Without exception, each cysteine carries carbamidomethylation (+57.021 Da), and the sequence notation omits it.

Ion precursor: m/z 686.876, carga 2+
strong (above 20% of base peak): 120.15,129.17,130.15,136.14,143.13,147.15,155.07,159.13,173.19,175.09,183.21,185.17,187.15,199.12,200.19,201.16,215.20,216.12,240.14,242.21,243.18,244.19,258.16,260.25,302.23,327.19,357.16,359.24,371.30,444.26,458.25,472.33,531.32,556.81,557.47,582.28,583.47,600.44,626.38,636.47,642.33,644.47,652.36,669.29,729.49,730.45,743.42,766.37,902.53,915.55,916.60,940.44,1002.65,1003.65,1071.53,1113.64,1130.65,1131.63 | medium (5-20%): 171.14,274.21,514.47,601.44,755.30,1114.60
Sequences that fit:
#1 LEQSWEQLVIK: 0.99
Molecular formula: C63H101N15O19
Intensity explained: 51%
Bond coverage: 9 of 10
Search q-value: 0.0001
Protein: Spectrin alpha chain (A0A913XIN2)
Position in protein: 1582-1592
Protein's organism: Exaiptasia diaphana
Fragment matches:
m/z 129.17: y1-18
m/z 147.15: y1
m/z 159.13: W immonium
m/z 215.20: a2
m/z 242.21: y2-18
m/z 243.18: b2
m/z 260.25: y2
m/z 359.24: y3
m/z 371.30: b3
m/z 458.25: b4
m/z 472.33: y4
m/z 600.44: y5
m/z 601.44: y5 iso1
m/z 626.38: b5-18
m/z 644.47: b5
m/z 729.49: y6
m/z 730.45: y6 iso1
m/z 755.30: b6-18
m/z 915.55: y7
m/z 916.60: y7 iso1
m/z 1002.65: y8
m/z 1003.65: y8 iso1
m/z 1113.64: b9
m/z 1114.60: b9 iso1
m/z 1130.65: y9
m/z 1131.63: y9 iso1

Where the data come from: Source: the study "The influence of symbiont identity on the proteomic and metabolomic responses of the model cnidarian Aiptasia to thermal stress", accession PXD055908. The sample analysed here came from Exaiptasia diaphana. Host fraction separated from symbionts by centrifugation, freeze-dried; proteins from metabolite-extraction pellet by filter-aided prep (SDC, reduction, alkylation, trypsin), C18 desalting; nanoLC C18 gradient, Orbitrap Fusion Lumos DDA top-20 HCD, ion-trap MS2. Proteins were digested with trypsin. The fragmentation method was HCD, and the measurements were made on Orbitrap Fusion Lumos. Fragment tolerance: 0.5 m/z.